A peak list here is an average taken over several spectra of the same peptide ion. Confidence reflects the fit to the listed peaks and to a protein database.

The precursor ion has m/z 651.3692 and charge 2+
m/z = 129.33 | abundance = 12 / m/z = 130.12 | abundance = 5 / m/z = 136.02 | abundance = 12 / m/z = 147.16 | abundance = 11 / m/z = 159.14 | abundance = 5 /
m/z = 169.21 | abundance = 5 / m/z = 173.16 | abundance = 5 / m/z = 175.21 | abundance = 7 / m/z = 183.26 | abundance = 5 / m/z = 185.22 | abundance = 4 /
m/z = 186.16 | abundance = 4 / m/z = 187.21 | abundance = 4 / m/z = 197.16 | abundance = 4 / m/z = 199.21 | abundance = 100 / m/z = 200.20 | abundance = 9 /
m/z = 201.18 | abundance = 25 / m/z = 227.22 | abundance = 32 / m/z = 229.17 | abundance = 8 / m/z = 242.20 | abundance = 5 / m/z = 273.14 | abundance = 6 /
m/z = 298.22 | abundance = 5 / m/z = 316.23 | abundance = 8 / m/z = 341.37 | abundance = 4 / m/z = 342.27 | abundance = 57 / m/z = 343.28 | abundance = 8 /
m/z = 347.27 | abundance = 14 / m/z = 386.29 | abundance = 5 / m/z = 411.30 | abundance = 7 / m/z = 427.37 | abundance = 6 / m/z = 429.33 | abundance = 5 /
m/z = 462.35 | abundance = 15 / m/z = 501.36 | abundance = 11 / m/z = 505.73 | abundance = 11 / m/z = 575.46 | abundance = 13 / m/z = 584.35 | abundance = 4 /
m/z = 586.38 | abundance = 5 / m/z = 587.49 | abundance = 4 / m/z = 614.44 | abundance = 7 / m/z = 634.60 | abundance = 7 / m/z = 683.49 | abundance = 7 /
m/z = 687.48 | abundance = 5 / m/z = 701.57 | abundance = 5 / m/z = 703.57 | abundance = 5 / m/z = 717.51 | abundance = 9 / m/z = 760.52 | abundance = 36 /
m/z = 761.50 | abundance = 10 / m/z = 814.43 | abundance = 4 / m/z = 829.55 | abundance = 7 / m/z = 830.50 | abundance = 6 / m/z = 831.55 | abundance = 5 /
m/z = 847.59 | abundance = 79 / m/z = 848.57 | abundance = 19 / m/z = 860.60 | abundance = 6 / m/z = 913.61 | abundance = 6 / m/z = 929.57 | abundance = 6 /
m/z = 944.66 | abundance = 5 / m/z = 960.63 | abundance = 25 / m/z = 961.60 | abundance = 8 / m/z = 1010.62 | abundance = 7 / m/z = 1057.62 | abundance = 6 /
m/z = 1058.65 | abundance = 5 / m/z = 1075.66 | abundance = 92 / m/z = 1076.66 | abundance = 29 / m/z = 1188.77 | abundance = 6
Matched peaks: 129.33 = y1-H2O, 147.16 = y1, 199.21 = a2, 227.22 = b2, 229.17 = y2-NH3, 342.27 = b3, 347.27 = y3, 427.37 = a4, 462.35 = y4, 575.46 = y5, 703.57 = y6, 760.52 = y7, 761.50 = y7 M+1, 829.55 = y8-H2O, 847.59 = y8, 848.57 = y8 M+1, 960.63 = y9, 961.60 = y9 M+1, 1057.62 = y10-H2O, 1075.66 = y10, 1076.66 = y10 M+1, 1188.77 = y11
Rank 1: LIDISGQLDTVK, probability 99%
Intensity explained: 68%
Bonds covered: 10 of 11
Order taken from the database: T10-V11

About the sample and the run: Sample from Zea mays. Which fragmentation method? HCD. Fragment tolerance: 0.5 m/z.